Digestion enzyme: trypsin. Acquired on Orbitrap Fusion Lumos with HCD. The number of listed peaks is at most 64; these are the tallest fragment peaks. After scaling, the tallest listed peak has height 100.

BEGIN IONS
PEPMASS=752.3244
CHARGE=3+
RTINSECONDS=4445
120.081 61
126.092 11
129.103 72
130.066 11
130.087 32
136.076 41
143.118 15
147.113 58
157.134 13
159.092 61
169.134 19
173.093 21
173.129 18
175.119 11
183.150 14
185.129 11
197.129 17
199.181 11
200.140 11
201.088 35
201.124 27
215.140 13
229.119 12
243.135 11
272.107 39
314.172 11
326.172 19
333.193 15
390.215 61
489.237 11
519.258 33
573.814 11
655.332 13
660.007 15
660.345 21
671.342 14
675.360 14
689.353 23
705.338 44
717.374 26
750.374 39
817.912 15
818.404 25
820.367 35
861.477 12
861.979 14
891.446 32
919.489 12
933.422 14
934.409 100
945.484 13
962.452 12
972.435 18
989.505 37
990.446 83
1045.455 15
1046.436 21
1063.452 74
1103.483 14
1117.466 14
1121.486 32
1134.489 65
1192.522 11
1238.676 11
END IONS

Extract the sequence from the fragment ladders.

From precursor m/z 752.3244 and charge 3+, the neutral mass comes to 2253.951 Da.

Stepping through the y ions from the C-terminus, beginning from water plus a proton (19.018):
y1 147.113: +128.095 = K
y2 333.193: +186.080 = W
y3 390.215: +57.022 = G
y4 519.258: +129.043 = E
y5 705.338: +186.080 = W
y6 820.367: +115.029 = D
y7 934.409: +114.042 = N
y8 1063.452: +129.043 = E
y9 1134.489: +71.037 = A
From the last y ion to the whole peptide (MH+): 1120.47 = an unread stretch

b series, read from the N-terminus, starting from a proton (1.007):
b(n) 489.237: +488.230 = an unread stretch
b(n) 689.353: +200.116 = a gap, perhaps L/I + S, or T + V
b(n) 818.404: +129.051 = E
b(n) 933.422: +115.018 = D
b(n) 990.446: +57.024 = G
b(n) 1121.486: +131.040 = M
b(n) 1192.522: +71.036 = A

From these steps alone: [488.230][200.116]EDGMAENDWEGWK.

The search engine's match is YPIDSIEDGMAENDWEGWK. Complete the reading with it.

The gap of 488.230 is YPID, calculated 488.227.
The gap of 200.116 is SI, calculated 200.116.
The whole peptide comes to 2253.952 Da, against 2253.951 measured.

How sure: confident, 98%
Assignments:
129.103	y_1-H2O
130.087	y_1-NH3
136.076	Imm-Y
147.113	y_1
159.092	Imm-W
173.093	internal AE-CO
173.129	internal SI-CO
201.088	internal AE
201.124	internal SI
215.140	internal IE-CO
229.119	internal ID
243.135	internal IE
326.172	internal PID
333.193	y_2
390.215	y_3
489.237	b_4
519.258	y_4
655.332	internal PIDSIE
671.342	b_6-H2O
689.353	b_6
705.338	y_5
818.404	b_7
820.367	y_6
933.422	b_8
934.409	y_7
962.452	a_9
972.435	b_9-H2O
990.446	b_9
1063.452	y_8
1103.483	b_10-H2O
1117.466	y_9-NH3
1121.486	b_10
1134.489	y_9
1192.522	b_11